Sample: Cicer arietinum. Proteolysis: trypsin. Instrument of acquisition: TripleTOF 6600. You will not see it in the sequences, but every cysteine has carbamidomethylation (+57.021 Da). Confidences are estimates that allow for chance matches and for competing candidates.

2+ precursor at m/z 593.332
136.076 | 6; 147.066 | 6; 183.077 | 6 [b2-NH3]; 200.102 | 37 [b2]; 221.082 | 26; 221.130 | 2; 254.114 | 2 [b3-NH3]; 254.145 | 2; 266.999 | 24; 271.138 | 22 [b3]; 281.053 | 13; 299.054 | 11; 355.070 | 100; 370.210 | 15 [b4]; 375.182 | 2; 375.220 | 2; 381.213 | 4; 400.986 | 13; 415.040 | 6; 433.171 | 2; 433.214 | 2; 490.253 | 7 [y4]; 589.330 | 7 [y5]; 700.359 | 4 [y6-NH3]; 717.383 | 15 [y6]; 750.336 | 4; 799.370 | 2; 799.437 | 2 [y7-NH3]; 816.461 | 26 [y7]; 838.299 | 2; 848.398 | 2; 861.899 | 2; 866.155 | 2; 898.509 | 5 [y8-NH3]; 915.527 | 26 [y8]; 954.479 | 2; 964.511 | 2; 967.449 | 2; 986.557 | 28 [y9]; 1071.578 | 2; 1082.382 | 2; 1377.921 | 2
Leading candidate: AQAVVQVESVR (firm)
PTMs: none; Molecular formula: C50H88N16O17; Cleavages seen: 6 of 10; Protein match: Nucleoid-associated protein At4g30620, chloroplastic (LOC101490849, A0A1S2YP32); Protein's organism: Cicer arietinum; Neutral mass: 1184.649 Da; Order taken from the database: A1-Q2, E8-R11